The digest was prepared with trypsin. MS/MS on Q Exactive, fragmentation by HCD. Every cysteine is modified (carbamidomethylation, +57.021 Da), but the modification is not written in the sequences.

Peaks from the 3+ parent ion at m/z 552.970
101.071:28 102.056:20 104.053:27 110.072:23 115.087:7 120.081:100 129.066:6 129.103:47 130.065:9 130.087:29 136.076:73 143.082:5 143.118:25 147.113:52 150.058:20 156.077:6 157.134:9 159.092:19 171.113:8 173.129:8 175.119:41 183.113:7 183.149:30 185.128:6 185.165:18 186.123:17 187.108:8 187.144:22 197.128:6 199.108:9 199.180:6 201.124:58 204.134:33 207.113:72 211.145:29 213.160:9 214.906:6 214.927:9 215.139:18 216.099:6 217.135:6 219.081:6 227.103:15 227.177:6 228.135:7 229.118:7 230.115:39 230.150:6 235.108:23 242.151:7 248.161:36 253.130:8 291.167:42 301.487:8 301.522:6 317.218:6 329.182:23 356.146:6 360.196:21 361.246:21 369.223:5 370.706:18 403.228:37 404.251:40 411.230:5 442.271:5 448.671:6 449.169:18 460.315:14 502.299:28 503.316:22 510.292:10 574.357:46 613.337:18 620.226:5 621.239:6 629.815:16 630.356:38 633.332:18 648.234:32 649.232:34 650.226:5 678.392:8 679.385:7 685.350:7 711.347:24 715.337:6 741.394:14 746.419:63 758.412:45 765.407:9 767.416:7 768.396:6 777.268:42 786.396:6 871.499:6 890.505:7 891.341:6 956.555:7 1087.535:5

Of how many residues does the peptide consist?
A total of 14 residues.

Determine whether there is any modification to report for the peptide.
No modifications to list.

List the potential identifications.
TQVLQDTLQQVLDR [confident]

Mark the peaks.
y1 (175.119), y3 (403.228), y4 (502.299), y5 (630.356), y6 (758.412), y7 (871.499), b2 (230.115), b3 (329.182), b4 (442.271), b6 (685.350), b7 (786.396), y5-NH3 (613.337), y6-NH3 (741.394), y6-H2O²⁺ (370.706), b7-H2O (768.396), imm. Q (101.071)